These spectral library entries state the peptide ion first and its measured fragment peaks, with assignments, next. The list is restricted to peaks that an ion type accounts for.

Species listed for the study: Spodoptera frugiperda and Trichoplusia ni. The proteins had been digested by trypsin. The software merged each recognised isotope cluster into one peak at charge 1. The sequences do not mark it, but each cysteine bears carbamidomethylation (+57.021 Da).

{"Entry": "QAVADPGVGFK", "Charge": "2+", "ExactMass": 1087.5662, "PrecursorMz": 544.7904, "mz": [120.081, 127.087, 129.102, 130.086, 143.118, 147.113, 155.081, 159.076, 171.113, 172.108, 182.093, 183.076, 187.071, 200.103, 254.150, 270.109, 276.171, 281.161, 286.140, 294.181, 299.172, 311.172, 333.192, 341.145, 351.201, 353.178, 450.272, 458.239, 467.225, 507.293, 604.346, 621.299, 719.370, 777.388, 790.410, 889.477, 960.512], "I": [92, 22, 126, 69, 41, 129, 206, 14, 42, 180, 252, 59, 19, 119, 179, 20, 14, 76, 48, 61, 61, 58, 15, 12, 268, 19, 60, 73, 225, 67, 999, 53, 72, 34, 83, 57, 14], "ann": ["immonium F", "int. PG-CO", "y1-H2O", "y1-NH3", "int. AV-CO", "y1", "int. PG", "int. AD-CO", "int. AV", "a2", "b2-H2O", "b2-NH3", "int. AD", "b2", "y5++", "int. DPG", "y2-H2O", "b3-H2O", "int. VAD", "y2", "b3", "int. PGVG", "y3-H2O", "int. ADPG", "y3", "b4-NH3", "y4", "int. PGVGF", "b5-H2O", "y5", "y6", "b7-H2O", "y7", "b9-H2O", "y8", "y9", "y10"]}
Confidence: very high

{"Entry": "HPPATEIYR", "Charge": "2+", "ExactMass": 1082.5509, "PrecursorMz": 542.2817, "mz": [110.072, 112.087, 136.076, 141.102, 158.092, 169.097, 175.119, 195.113, 207.126, 217.108, 235.119, 270.145, 314.161, 321.155, 338.182, 399.187, 451.268, 496.242, 512.273, 580.315, 609.327, 615.288, 681.357, 728.369, 752.393, 831.432, 849.446, 928.497, 929.479, 946.500], "I": [999, 17, 77, 59, 45, 57, 223, 20, 19, 15, 364, 17, 127, 27, 18, 37, 47, 16, 17, 27, 13, 14, 92, 16, 160, 322, 572, 22, 17, 423], "ann": ["immonium H", "immonium R-NH3", "immonium Y", "int. PA-CO", "y1-NH3", "int. PA", "y1", "int. PP", "a2", "b2-H2O", "b2", "int. PAT", "b3-H2O", "y2-NH3", "y2", "int. PATE", "y3", "int. PPATE", "int. PATEI", "y4", "int. PPATEI", "b6-H2O", "y5", "b7-H2O", "y6", "y7-H2O", "y7", "y8-H2O", "y8-NH3", "y8"]}
Confidence: very high